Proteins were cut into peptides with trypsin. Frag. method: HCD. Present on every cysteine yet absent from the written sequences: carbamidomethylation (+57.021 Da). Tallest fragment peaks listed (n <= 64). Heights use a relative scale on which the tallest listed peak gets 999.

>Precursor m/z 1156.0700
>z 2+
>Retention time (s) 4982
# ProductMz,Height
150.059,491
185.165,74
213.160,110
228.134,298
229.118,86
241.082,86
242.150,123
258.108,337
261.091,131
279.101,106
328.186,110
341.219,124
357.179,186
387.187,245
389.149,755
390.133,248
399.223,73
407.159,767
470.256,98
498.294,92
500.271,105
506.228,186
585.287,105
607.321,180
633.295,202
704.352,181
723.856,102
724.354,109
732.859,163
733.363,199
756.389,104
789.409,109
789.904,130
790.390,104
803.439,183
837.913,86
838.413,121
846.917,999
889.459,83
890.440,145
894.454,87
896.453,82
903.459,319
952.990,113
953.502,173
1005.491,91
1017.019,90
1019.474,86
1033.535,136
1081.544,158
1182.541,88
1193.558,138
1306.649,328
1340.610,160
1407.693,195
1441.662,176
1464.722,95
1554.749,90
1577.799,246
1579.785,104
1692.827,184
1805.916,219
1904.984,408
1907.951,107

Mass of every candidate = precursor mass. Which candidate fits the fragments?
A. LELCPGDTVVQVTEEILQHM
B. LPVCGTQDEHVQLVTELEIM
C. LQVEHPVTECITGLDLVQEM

C (LQVEHPVTECITGLDLVQEM). Compare the matched b and y ions: 2 for A, 2 for B and 27 for C.

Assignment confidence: 0.99
Assignments:
| m/z | ion |
|---|---|
| 150.059 | y1 |
| 185.165 | internal LV-CO |
| 213.160 | internal LV |
| 228.134 | internal QV |
| 229.118 | internal VE |
| 242.150 | b2 |
| 258.108 | internal QE |
| 261.091 | y2-H2O |
| 279.101 | y2 |
| 328.186 | internal DLV |
| 341.219 | b3 |
| 357.179 | internal QVE |
| 387.187 | internal TGLD |
| 389.149 | y3-H2O |
| 390.133 | y3-NH3 |
| 399.223 | internal GLDL |
| 407.159 | y3 |
| 470.256 | b4 |
| 506.228 | y4 |
| 607.321 | b5 |
| 704.352 | b12²⁺ |
| 723.856 | b13-H2O²⁺ |
| 724.354 | b13-NH3²⁺ |
| 732.859 | b13²⁺ |
| 733.363 | b13²⁺ 13C |
| 789.409 | b14²⁺ |
| 789.904 | b14²⁺ 13C |
| 803.439 | b7 |
| 837.913 | b15-H2O²⁺ |
| 838.413 | b15-NH3²⁺ |
| 846.917 | b15²⁺ |
| 894.454 | b16-H2O²⁺ |
| 903.459 | b16²⁺ |
| 952.990 | b17²⁺ |
| 1005.491 | y9 |
| 1017.019 | b18²⁺ |
| 1033.535 | b9 |
| 1081.544 | b19²⁺ |
| 1193.558 | b10 |
| 1306.649 | b11 |
| 1407.693 | b12 |
| 1464.722 | b13 |
| 1577.799 | b14 |
| 1692.827 | b15 |
| 1805.916 | b16 |
| 1904.984 | b17 |